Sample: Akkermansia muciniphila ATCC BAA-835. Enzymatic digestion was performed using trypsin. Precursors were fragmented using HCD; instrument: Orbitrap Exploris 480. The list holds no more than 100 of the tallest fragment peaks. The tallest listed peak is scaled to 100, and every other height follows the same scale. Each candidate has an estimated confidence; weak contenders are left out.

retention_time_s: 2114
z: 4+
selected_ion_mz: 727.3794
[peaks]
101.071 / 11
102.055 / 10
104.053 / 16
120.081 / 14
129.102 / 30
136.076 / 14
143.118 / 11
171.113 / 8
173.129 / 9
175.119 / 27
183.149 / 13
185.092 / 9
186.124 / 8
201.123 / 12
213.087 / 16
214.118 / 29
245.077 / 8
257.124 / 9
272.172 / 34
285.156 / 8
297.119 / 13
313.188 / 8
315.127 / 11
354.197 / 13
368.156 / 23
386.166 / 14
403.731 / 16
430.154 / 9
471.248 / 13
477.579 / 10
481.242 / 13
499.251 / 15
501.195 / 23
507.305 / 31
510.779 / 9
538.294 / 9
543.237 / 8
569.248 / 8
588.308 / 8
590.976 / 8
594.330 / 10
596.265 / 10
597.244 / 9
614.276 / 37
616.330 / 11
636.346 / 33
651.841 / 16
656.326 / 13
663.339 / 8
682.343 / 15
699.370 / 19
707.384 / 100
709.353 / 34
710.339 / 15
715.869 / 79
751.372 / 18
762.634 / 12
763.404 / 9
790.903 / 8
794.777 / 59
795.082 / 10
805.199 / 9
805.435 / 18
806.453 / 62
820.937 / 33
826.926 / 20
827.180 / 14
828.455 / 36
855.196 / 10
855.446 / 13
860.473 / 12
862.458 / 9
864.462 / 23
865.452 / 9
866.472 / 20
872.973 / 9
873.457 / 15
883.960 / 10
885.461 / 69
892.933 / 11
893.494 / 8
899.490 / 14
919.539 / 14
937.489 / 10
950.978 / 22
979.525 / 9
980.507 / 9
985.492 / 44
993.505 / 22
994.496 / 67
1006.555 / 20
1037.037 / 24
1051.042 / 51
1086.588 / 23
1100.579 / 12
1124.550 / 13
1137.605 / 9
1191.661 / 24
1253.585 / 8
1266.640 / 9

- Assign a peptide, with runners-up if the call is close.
  DGRFFLQRPGQQPIEMSLVAEGFKR
Probability: 0.90
Alternatives: n/a

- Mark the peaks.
  101.071 is Imm-Q, 102.055 is Imm-E, 104.053 is Imm-M, 120.081 is Imm-F, 143.118 is int VA-28, 171.113 is int VA, 173.129 is int SL-28, 175.119 is y1, 201.123 is int SL, 257.124 is int QQ, 354.197 is y6(2+), 403.731 is y7(2+), 477.579 is b12(3+), 507.305 is y4, 510.779 is b8(2+), 636.346 is y5, 651.841 is b11(2+), 663.339 is b17(3+), 707.384 is y6, 715.869 is b12(2+), 806.453 is y7, 820.937 is b14(2+), 885.461 is b15(2+), 919.539 is y8, 950.978 is b16(2+), 985.492 is b17-18(2+), 994.496 is b17(2+), 1051.042 is b18(2+), 1100.579 is b19(2+), 1137.605 is y10, 1266.640 is y11

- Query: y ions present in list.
  y1, y4, y5, y6, y7, y8, y10 and y11.

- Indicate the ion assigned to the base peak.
  m/z 707.384 corresponds to y6, i.e. the last 6 residues (AEGFKR), charge 1+.

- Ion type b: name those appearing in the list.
  b8, b11, b12, b14, b15, b16, b17, b18 and b19.